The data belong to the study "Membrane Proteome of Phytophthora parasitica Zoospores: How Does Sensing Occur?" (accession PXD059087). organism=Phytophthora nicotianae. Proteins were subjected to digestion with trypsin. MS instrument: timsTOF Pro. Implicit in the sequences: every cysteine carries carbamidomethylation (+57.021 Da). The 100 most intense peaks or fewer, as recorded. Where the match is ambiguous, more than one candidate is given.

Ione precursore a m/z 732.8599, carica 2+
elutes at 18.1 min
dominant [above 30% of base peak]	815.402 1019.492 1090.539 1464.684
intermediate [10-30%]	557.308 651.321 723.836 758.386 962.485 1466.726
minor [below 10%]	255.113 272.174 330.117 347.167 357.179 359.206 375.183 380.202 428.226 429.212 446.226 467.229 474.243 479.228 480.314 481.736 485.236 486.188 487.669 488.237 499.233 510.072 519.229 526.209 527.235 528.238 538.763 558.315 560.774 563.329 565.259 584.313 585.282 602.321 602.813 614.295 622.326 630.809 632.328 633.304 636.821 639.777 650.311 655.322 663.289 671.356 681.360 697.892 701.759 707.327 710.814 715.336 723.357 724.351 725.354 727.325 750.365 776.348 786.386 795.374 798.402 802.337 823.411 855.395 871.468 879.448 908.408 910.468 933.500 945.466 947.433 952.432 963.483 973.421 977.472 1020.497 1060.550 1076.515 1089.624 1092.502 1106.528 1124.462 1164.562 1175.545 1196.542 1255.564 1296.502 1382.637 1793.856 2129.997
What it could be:
  SSSIAGFGSNPTSPR (confidence 0.99)
Mass error: +3.3 ppm
Matched intensity: 45%
Bond coverage: 10 of 14
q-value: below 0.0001
Precursor neutral mass: 1463.705 Da
Matched peaks:
* 272.174 = y(2)+
* 357.179 = b(4)-H2O+
* 359.206 = y(3)+
* 375.183 = b(4)+
* 446.226 = b(5)+
* 481.736 = y(9)++
* 485.236 = b(6)-H2O+
* 557.308 = y(5)+
* 558.315 = y(5)+ isotope
* 602.321 = y(12)++
* 622.326 = a(7)+
* 636.821 = y(13)-H2O++
* 650.311 = b(7)+
* 671.356 = y(6)+
* 707.327 = b(8)+
* 724.351 = precursor-NH3++
* 758.386 = y(7)+
* 776.348 = b(9)-H2O+
* 815.402 = y(8)+
* 908.408 = b(10)+
* 945.466 = y(9)-NH3+
* 962.485 = y(9)+
* 963.483 = y(9)+ isotope
* 1019.492 = y(10)+
* 1020.497 = y(10)+ isotope
* 1090.539 = y(11)+
* 1106.528 = b(12)+
* 1175.545 = b(13)-H2O+